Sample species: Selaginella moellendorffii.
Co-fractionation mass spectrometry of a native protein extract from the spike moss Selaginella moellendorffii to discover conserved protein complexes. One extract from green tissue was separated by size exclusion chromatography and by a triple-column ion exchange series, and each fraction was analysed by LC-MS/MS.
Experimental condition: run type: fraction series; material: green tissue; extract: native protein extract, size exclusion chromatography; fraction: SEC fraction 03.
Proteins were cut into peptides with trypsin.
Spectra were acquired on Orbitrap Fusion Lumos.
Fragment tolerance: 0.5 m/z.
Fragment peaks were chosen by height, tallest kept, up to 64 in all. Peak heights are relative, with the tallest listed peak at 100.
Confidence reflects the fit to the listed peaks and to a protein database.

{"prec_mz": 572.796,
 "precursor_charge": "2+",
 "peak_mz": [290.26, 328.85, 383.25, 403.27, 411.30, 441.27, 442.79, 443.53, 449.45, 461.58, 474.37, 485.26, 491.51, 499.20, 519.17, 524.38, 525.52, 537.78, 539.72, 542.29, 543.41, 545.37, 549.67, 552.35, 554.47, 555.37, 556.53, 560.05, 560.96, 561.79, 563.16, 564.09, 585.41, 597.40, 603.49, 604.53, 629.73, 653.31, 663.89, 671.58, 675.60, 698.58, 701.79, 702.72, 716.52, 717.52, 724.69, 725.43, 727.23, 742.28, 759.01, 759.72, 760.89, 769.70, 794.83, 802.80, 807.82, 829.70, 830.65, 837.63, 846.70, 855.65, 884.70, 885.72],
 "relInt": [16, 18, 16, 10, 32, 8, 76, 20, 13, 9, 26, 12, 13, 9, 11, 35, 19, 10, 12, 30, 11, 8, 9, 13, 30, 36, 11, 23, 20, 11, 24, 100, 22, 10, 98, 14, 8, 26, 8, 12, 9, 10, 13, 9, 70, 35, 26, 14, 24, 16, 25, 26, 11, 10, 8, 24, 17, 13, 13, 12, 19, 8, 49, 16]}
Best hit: EGEIIEALDR
Confidence: 0.99
Molecular formula: C48H81N13O19; Monoisotopic mass: 1143.5772 Da; Matched intensity: 39%; Bond coverage: 6 of 9; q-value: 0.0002; Residues whose order the peaks leave open: E1-E3, D9-R10
Peak annotations:
y2	290.26
y3	403.27
b4-H2O	411.30
y4	474.37
b5-H2O	524.38
b5	542.29
b5 13C	543.41
prec-H2O^2	564.09
y5	603.49
y5 13C	604.53
b6-H2O	653.31
y6	716.52
y6 13C	717.52
y7	829.70
b8-H2O	837.63
b8	855.65